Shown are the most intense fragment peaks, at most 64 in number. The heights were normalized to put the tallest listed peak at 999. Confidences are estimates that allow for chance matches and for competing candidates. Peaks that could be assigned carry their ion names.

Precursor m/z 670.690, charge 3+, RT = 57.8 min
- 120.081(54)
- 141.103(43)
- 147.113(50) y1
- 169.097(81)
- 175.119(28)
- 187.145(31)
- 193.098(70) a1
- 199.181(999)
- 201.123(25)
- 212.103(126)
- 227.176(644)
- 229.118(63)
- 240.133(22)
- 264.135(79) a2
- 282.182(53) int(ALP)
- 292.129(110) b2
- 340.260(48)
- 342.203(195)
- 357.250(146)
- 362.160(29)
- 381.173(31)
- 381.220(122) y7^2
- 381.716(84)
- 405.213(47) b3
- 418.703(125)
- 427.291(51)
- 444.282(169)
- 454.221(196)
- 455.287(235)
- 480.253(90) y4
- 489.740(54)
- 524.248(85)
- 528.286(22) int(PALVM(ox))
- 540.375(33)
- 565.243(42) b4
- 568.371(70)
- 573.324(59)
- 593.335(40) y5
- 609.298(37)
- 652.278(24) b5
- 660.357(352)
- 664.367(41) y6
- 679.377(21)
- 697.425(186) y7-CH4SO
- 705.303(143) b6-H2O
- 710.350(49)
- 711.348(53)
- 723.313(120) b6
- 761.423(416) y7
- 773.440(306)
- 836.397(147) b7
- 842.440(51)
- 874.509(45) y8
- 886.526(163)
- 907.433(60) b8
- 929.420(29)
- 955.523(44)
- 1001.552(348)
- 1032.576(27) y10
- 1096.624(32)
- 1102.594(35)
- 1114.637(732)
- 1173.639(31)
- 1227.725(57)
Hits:
1) (cam)-YAIC(cam)SALAASALPALVM(ox)SK | 70%
2) another sequence or form | 30%

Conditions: Origin (species): Homo sapiens. Enzyme used for proteolysis: trypsin. The instrument was Q Exactive, and the fragmentation method was HCD.